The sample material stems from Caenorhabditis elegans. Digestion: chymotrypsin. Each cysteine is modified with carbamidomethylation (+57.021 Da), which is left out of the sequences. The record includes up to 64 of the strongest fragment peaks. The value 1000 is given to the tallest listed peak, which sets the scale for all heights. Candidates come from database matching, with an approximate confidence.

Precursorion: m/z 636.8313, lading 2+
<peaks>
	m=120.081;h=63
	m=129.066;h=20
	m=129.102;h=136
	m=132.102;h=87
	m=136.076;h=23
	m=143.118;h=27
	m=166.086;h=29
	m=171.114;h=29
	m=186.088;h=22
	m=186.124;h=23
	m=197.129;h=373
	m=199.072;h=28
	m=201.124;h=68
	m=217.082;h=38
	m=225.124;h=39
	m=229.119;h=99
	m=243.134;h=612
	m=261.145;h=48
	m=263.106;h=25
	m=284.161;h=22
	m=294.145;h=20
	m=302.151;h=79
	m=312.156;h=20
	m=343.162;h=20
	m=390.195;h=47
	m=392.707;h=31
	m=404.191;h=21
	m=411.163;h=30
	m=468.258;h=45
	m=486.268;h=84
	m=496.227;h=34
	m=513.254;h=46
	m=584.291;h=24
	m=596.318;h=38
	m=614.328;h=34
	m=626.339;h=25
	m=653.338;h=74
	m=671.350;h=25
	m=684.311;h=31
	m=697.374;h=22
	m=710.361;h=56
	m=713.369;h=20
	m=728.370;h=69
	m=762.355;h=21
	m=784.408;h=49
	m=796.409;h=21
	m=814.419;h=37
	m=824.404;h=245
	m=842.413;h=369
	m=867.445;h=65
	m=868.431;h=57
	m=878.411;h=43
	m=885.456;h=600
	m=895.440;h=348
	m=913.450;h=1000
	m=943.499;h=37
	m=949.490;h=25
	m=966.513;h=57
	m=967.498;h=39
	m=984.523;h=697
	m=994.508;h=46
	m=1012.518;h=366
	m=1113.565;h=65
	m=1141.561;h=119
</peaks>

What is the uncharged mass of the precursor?
Computed: 1271.648 Da. Method: (m/z − 1.00728) × 2.

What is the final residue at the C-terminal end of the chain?
That is leucine or isoleucine (L/I).

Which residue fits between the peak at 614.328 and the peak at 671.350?
The observed gap, 57.022, agrees with the residue mass of glycine (G), 57.021.

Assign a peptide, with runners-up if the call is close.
{"ESIRQGGNAVEI": "99%"}

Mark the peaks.
132.10 (y(1)), 143.12 (AV-CO internal), 171.11 (AV internal), 186.09 (QG internal), 199.07 (b(2)-H2O), 201.12 (SI internal), 217.08 (b(2)), 229.12 (VE internal), 243.13 (y(2)-H2O), 261.15 (y(2)), 312.16 (b(3)-H2O), 468.26 (b(4)-H2O), 486.27 (b(4)), 596.32 (b(5)-H2O), 614.33 (b(5)), 653.34 (b(6)-H2O), 671.35 (b(6)), 710.36 (b(7)-H2O), 728.37 (b(7)), 814.42 (a(8)), 824.40 (b(8)-H2O), 842.41 (b(8)), 885.46 (a(9)), 895.44 (b(9)-H2O), 913.45 (b(9)), 943.50 (y(9)), 984.52 (a(10)), 994.51 (b(10)-H2O), 1012.52 (b(10)), 1113.57 (a(11)), 1141.56 (b(11))